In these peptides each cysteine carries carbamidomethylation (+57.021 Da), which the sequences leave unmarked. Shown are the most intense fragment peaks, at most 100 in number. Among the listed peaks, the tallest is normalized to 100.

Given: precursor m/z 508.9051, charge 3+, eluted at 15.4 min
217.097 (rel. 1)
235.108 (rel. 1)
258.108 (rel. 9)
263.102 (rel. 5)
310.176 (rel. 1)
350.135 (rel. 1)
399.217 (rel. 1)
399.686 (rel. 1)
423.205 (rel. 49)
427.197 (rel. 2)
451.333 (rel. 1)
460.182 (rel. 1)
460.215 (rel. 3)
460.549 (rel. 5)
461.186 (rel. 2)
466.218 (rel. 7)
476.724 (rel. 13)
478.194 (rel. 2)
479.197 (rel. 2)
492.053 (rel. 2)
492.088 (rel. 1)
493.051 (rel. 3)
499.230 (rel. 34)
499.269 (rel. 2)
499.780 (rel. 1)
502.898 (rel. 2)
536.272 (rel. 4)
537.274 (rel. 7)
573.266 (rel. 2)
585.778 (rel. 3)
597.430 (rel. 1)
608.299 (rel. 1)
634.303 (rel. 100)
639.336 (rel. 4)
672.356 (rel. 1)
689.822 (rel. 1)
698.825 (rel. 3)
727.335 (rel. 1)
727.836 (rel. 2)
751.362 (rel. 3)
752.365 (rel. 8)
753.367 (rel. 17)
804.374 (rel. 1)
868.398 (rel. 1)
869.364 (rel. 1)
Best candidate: AGEPFAPGANPM[+15.9949]HGR 0.90
Molecular formula: C65H97N21O20S
Calculated monoisotopic mass: 1523.6939 Da
Error: -0.3 ppm
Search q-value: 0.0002
Protein match: Formate acetyltransferase (pflB, Q99WZ7)
Residues whose order the peaks leave open: A1-G2, F5-A6, P7-G8, A9-R15
Matched peaks: y7^2 399.686 | y9^2 +PG 476.724 | y11^2 +FA 585.778 | y12^2 +P 634.303 | y12^3 423.205 | y13^2 +E 698.825 | y13^3 466.218 | b3 +AGE 258.108 | b6 +PFA 573.266 | b8 +PG 727.335 | y13-H2O^2 689.822 | prec-H2O^3 502.898

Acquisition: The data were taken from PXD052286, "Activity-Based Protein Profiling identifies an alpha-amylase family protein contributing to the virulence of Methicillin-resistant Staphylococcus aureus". This sample is of Staphylococcus aureus origin. Conditions of this sample: strain: USA300 JE2; material: cells; medium: tryptic soy agar with 100 mM MgCl2; time: 24 h growth; extract: streptavidin enrichment of probe-labelled proteins. The peptides come from proteins digested with trypsin. Instrument used: LTQ Orbitrap. Fragmentation used: CID.